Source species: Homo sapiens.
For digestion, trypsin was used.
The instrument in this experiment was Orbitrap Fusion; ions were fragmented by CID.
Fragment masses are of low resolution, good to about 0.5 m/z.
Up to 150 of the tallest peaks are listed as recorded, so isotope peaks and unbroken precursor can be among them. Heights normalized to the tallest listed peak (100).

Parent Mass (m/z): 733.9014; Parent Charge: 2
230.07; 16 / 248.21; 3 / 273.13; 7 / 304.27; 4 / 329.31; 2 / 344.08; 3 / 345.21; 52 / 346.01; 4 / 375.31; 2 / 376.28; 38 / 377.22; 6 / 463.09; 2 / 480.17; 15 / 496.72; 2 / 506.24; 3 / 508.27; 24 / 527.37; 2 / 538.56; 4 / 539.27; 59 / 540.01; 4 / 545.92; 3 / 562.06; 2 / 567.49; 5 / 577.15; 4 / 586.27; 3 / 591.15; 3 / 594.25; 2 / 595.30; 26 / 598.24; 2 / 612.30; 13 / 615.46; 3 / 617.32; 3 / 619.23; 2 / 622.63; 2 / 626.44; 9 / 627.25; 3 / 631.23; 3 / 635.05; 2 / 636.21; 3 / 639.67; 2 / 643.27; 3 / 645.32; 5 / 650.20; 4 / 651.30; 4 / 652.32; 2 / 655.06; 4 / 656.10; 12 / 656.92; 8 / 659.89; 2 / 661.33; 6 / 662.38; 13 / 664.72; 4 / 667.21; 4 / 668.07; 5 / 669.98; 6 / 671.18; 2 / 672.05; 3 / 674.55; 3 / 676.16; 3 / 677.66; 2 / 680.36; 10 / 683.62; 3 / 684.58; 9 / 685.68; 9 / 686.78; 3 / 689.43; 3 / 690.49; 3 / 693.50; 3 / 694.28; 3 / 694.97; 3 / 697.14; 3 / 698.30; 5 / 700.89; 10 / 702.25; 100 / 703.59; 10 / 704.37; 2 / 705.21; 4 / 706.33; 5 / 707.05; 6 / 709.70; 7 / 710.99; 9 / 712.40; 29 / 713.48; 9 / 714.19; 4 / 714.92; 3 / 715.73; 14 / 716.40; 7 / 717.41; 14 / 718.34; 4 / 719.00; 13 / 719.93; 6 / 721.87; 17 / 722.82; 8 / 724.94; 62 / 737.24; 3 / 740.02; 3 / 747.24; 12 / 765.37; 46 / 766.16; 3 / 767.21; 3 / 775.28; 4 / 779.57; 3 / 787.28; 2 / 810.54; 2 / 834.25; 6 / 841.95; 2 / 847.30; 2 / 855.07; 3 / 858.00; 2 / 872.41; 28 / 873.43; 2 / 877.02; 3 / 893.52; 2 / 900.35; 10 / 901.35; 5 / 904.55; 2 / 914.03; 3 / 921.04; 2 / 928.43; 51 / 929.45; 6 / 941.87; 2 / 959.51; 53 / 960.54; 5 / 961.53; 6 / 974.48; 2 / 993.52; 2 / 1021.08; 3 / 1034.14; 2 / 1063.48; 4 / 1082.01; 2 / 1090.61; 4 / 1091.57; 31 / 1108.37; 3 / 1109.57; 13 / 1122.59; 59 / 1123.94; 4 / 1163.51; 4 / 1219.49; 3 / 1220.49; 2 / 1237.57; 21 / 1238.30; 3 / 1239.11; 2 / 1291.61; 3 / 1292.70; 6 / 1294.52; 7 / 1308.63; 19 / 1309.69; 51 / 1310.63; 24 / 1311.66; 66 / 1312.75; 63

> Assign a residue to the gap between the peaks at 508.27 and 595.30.
With a residue mass of 87.03, serine (S) matches the gap of 87.03.

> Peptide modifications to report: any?
Yes, report a TMT 6/10/11-plex tag on the N-terminus, acetylation on K4 and a TMT 6/10/11-plex tag on K7.

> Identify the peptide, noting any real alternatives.
[TMT6plex]-DYSK[Acetyl]YYK[TMT6plex]
Confidence: 99%

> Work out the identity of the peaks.
345.21 -> b1, 376.28 -> y1, 377.22 -> y1 13C, 480.17 -> a2 or y5 2+, 508.27 -> b2, 539.27 -> y2, 595.30 -> b3, 702.25 -> y3, 724.94 -> precursor-H2O 2+, 765.37 -> b4, 872.41 -> y4, 873.43 -> y4 13C, 928.43 -> b5, 929.45 -> b5 13C, 959.51 -> y5, 960.54 -> y5 13C, 1091.57 -> b6, 1122.59 -> y6